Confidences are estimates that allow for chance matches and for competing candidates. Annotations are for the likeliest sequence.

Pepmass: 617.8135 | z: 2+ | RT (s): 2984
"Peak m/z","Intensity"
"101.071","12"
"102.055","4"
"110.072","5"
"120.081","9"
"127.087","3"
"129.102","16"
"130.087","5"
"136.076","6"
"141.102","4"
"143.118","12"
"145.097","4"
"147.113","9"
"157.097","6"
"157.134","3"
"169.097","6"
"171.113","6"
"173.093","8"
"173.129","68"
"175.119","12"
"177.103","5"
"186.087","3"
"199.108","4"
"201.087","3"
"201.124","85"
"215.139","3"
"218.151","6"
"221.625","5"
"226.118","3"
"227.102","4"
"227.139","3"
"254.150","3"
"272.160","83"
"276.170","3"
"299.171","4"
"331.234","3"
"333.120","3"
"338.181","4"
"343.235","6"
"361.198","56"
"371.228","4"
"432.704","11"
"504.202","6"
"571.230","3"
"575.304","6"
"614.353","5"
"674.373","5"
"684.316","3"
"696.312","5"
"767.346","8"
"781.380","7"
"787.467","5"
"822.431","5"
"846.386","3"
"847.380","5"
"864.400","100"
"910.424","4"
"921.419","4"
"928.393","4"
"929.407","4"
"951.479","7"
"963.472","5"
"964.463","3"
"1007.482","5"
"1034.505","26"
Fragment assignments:
| m/z | ion |
|---|---|
| 136.076 | Y immonium |
| 141.102 | int PA-28 |
| 143.118 | int VA-28 |
| 169.097 | int PA |
| 171.113 | int VA |
| 173.129 | a2 |
| 175.119 | y1 |
| 201.124 | b2 |
| 226.118 | int PAG |
| 254.150 | b3-18 |
| 272.160 | b3 |
| 343.235 | a4 |
| 361.198 | y2 |
| 371.228 | b4 |
| 432.704 | y7^2 |
| 696.312 | y5 |
| 767.346 | y6 |
| 846.386 | y7-18 |
| 847.380 | y7-17 |
| 864.400 | y7 |
| 963.472 | y8 |
| 1034.505 | y9 |
Best candidate: TVAVPAGYDWR - secure, 99%
Modified residues: none
Elemental formula: C57H83N15O16
Calculated monoisotopic mass: 1233.6142 Da
Matched intensity: 71%
Cleavages seen: 7 of 10
Protein's organism: Homo sapiens
Residues the ladder does not order: T1-V2, G7-D9

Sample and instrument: organism=Homo sapiens. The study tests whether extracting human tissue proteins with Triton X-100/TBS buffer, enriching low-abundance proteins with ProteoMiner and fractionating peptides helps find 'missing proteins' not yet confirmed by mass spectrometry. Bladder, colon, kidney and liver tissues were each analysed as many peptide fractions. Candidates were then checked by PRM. Sample conditions: material: liver tissue; method: LC-MS/MS, Q Exactive HF. The method of fragmentation was HCD.